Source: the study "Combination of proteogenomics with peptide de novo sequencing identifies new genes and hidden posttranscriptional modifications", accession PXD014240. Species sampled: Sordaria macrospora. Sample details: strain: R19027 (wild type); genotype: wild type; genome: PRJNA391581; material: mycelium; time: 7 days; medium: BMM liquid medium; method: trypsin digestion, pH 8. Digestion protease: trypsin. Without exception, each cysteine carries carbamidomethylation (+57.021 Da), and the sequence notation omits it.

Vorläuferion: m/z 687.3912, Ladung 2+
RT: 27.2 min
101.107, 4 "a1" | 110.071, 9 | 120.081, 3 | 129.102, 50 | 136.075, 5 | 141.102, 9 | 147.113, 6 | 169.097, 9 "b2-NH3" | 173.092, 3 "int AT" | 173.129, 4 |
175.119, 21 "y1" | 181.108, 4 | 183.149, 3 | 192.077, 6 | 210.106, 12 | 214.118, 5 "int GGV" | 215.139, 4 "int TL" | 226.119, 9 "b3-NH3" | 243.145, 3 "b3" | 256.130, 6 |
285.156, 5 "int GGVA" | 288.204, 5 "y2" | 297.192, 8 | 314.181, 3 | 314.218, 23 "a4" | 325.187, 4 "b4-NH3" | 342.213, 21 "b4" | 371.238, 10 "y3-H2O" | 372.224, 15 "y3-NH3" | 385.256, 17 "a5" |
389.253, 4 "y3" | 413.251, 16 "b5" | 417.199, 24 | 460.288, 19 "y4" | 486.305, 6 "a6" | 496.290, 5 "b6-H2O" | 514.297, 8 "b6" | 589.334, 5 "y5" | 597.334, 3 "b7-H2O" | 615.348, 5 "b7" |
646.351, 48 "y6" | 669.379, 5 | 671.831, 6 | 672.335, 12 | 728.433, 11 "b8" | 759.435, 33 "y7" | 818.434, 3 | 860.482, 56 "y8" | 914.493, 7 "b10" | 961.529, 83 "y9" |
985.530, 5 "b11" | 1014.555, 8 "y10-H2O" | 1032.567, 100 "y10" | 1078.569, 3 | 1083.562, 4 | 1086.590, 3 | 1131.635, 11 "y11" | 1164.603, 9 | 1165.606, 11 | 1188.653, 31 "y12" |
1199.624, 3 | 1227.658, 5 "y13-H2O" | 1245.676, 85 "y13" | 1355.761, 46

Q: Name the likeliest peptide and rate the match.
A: KGGVATTLGEATLR [0.99]

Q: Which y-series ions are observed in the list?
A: y1, y2, y3, y4, y5, y6, y7, y8, y9, y10, y11, y12 and y13.

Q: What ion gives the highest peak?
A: Peak at m/z 1032.567, assigned y10: the last 10 residues (ATTLGEATLR), charge 1+.

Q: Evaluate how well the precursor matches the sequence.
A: The computed m/z is 687.3910; the error is therefore +0.3 ppm.